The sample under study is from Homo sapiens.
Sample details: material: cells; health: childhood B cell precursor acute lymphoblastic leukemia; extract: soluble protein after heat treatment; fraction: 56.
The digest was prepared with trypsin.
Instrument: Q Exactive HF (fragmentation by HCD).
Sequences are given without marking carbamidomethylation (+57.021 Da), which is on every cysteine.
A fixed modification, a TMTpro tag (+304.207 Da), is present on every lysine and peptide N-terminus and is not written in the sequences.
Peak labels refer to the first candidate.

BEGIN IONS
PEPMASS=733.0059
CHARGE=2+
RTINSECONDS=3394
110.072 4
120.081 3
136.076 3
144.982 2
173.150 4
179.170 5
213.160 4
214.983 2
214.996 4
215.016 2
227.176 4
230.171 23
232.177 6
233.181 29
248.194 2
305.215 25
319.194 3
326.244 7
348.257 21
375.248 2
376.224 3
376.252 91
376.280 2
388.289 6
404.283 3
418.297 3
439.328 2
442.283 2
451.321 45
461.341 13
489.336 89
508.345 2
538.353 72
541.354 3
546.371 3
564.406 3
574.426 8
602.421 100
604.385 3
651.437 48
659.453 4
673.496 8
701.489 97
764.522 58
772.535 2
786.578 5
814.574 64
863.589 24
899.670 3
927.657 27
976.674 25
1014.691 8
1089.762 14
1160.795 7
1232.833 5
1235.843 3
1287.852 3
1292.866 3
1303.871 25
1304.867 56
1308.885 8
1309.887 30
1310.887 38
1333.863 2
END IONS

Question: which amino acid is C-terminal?
Lysine, i.e. K.

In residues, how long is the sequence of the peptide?
The peptide has 8 residues.

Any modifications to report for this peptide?
Modifications to report: none.

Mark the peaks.
* 213.16 = internal LV
* 227.18 = internal IL
* 305.22 = cleaved tag
* 326.24 = internal ILV
* 348.26 = a1
* 376.25 = b1
* 439.33 = internal ILVL
* 451.32 = y1
* 461.34 = a2
* 489.34 = b2
* 538.35 = y2
* 574.43 = a3
* 602.42 = b3
* 651.44 = y3
* 673.50 = a4
* 701.49 = b4
* 764.52 = y4
* 786.58 = a5
* 814.57 = b5
* 863.59 = y5
* 927.66 = b6
* 976.67 = y6
* 1014.69 = b7
* 1089.76 = y7

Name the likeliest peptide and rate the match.
AILVLLSK
Estimated probability: 99%

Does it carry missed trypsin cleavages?
None.